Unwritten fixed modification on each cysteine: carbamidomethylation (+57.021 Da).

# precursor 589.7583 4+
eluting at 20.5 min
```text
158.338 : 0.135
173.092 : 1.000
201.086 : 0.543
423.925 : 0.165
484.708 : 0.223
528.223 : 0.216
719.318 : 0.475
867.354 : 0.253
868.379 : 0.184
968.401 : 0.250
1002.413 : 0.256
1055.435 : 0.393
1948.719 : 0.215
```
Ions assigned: 867.35 is y7 | 968.40 is y8 +T | 484.71 is y8^2 | 1055.44 is y9 +S | 528.22 is y9^2 | 719.32 is y19^3 | 201.09 is b2 +AE | 173.09 is a2
Top candidate: AEAEENEKETAVSTEDDSHHK (60%) or another sequence or form (40%)
Observed mass: 2355.004 Da

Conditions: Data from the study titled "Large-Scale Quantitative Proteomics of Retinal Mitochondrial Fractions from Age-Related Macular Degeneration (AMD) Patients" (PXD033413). Source organism: Homo sapiens. Conditions of this sample: material: retinal pigment epithelium, organelle-enriched fraction; clinical group: no AMD (Minnesota Grading System stage 1). Proteins were subjected to digestion with trypsin. Data were collected on Orbitrap Fusion Lumos.